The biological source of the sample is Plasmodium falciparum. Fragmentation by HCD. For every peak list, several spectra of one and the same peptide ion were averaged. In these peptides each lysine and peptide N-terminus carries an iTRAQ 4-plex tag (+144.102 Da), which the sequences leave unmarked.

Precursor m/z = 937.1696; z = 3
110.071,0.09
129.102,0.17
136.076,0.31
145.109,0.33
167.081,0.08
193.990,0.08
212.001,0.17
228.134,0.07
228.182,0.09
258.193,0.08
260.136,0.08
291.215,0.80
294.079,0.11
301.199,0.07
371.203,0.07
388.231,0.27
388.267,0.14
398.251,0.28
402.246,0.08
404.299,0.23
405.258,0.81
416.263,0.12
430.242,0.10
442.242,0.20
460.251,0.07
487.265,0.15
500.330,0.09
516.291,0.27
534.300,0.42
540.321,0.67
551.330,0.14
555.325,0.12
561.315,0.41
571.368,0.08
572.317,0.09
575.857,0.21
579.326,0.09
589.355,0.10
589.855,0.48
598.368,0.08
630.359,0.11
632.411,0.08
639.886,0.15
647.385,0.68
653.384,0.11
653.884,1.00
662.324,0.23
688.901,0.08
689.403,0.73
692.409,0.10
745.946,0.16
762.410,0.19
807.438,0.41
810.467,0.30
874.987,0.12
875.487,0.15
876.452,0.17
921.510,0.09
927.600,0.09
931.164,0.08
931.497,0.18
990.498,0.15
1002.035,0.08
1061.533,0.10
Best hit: LASYLDKVQALEEANNDLENK
Match probability: 99%
Lower-ranked matches: -
PTMs: only the fixed ones; Chemical formula: C114[13C]9H201N30[15N]3O41; Intensity explained: 76%; Order not fixed by the main ion series: A2-S3
Marked peaks:
110.071,0.09 unknown
129.102,0.17 unknown
136.076,0.31 immonium Y
145.109,0.33 intact tag
167.081,0.08 unknown
193.990,0.08 unknown
212.001,0.17 unknown
228.134,0.07 internal VQ
228.182,0.09 unknown
258.193,0.08 b1
260.136,0.08 unknown
291.215,0.80 y1
294.079,0.11 unknown
301.199,0.07 unknown
371.203,0.07 unknown
388.231,0.27 y2-NH3
388.267,0.14 a3
398.251,0.28 b3-H2O
402.246,0.08 unknown
404.299,0.23 unknown
405.258,0.81 y2
416.263,0.12 b3
430.242,0.10 unknown
442.242,0.20 unknown
460.251,0.07 unknown
487.265,0.15 unknown
500.330,0.09 internal KVQ
516.291,0.27 y3-H2O
534.300,0.42 y3
540.321,0.67 b7++
551.330,0.14 a4
555.325,0.12 unknown
561.315,0.41 b4-H2O
571.368,0.08 internal KVQA
572.317,0.09 unknown
575.857,0.21 unknown
579.326,0.09 b4
589.355,0.10 unknown
589.855,0.48 b8++
598.368,0.08 unknown
630.359,0.11 y4-NH3
632.411,0.08 unknown
639.886,0.15 unknown
647.385,0.68 y4
653.384,0.11 unknown
653.884,1.00 b9++
662.324,0.23 unknown
688.901,0.08 unknown
689.403,0.73 b10++
692.409,0.10 b5
745.946,0.16 b11++
762.410,0.19 y5
807.438,0.41 b6
810.467,0.30 b12++
874.987,0.12 b13++
875.487,0.15 b13++ 13C
876.452,0.17 y6
921.510,0.09 unknown
927.600,0.09 unknown
931.164,0.08 p-H2O+++
931.497,0.18 p-NH3+++
990.498,0.15 y7
1002.035,0.08 y15++
1061.533,0.10 y8